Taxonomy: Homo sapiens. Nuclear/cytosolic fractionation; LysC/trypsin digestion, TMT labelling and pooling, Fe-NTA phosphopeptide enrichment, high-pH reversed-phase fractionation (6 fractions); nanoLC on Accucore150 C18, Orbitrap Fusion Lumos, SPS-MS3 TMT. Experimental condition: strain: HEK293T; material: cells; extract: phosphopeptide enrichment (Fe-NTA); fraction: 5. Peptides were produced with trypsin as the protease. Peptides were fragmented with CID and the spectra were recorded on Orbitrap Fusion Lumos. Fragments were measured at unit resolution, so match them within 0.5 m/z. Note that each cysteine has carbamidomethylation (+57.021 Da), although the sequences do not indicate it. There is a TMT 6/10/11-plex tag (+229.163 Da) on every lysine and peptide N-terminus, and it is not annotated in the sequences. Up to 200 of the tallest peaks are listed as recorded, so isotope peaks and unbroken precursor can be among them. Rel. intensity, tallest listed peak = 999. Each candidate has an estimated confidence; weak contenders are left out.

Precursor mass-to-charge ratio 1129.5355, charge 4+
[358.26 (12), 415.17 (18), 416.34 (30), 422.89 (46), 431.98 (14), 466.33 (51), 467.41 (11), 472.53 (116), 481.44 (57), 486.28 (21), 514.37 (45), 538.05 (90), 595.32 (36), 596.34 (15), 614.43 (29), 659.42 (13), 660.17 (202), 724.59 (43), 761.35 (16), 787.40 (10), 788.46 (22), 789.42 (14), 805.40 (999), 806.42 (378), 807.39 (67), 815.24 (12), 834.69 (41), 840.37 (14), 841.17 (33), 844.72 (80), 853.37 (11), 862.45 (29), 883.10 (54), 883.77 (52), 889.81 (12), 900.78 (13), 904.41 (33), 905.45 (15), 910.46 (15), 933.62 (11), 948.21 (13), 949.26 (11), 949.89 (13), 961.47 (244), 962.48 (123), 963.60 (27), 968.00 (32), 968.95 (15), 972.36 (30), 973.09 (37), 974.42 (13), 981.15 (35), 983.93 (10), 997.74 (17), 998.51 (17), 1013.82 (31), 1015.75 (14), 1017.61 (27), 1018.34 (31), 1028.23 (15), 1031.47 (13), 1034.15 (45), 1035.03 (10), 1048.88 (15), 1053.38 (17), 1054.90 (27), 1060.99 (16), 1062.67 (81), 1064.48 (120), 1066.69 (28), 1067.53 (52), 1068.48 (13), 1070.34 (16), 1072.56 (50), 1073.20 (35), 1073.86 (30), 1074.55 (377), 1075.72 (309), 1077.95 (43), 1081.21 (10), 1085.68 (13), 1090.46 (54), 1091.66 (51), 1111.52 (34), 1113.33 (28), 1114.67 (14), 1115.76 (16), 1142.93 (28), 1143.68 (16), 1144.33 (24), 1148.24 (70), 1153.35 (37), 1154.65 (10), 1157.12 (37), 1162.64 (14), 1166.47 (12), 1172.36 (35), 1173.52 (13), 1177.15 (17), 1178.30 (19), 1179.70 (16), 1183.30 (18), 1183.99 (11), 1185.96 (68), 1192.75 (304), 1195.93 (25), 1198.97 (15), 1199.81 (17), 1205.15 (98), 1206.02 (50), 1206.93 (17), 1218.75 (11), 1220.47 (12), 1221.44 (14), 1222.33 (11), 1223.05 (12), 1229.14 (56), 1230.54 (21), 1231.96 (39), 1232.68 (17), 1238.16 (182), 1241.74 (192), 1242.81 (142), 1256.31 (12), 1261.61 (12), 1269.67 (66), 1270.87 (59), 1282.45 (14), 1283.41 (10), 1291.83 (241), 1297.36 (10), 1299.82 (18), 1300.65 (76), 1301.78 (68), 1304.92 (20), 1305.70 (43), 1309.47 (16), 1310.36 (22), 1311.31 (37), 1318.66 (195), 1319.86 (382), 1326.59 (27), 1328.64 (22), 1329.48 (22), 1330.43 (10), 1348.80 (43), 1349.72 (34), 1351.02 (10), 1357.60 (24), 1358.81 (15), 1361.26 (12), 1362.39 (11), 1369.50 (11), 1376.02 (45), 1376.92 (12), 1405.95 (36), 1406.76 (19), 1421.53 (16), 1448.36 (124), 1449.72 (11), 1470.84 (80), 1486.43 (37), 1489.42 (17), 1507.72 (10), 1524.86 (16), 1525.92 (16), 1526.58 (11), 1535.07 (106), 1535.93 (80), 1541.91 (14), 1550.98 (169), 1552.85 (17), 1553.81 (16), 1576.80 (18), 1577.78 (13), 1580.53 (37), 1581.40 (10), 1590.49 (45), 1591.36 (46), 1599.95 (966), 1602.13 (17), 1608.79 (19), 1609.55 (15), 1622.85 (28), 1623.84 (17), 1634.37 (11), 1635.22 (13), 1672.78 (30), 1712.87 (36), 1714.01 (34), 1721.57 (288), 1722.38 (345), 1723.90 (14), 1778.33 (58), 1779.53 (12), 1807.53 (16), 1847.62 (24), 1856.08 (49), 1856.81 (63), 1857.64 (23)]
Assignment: SVPTFTVIPEGPRS[Phospho]PS[Phospho]PLMVVDNEEEPMEGVPLEQYR
Posterior probability: 0.98
Other candidates: none found
Modifications: phosphorylation on S14 and phosphorylation on S16
Formula: C190[13C]4H307N46[15N]O68P2S2
Monoisotopic mass: 4514.1031 Da
Bonds covered: 14 of 36
Protein match: INO80 complex subunit B (INO80B, Q9C086)
Residues: 84-120
Protein's organism: Homo sapiens
Measured neutral mass: 4514.113 Da
Residues the ladder does not order: S1-V2, P3-T4, F5-T6, V7-I8, P9-G11, P12-V20, V21-D22, N23-E25, P27-M28, E29-G30, P32-L33, Q35-R37
Annotated peaks: 466.33 (y(3) +QYR), 595.32 (y(4) +E), 805.40 (y(6) +PL), 904.41 (y(7) +V), 1090.46 (y(9) +EG), 1318.66 (y(11) +PM), 660.17 (y(11)^2), 1721.57 (y(29)^2), 416.34 (b(2) +SV), 614.43 (b(4) +PT), 862.45 (b(6) +FT), 1074.55 (b(8) +VI), 538.05 (b(8)^2), 1357.60 (b(11) +PEG), 1241.74 (b(20)^2), 1348.80 (b(22)^2 +VD), 1535.07 (b(25)^2 +NEE), 961.47 (y(8) or b(7)), 467.41 (y(3) isotope), 596.34 (y(4) isotope), 806.42 (y(6) isotope), 905.45 (y(7) isotope), 1075.72 (b(8) isotope)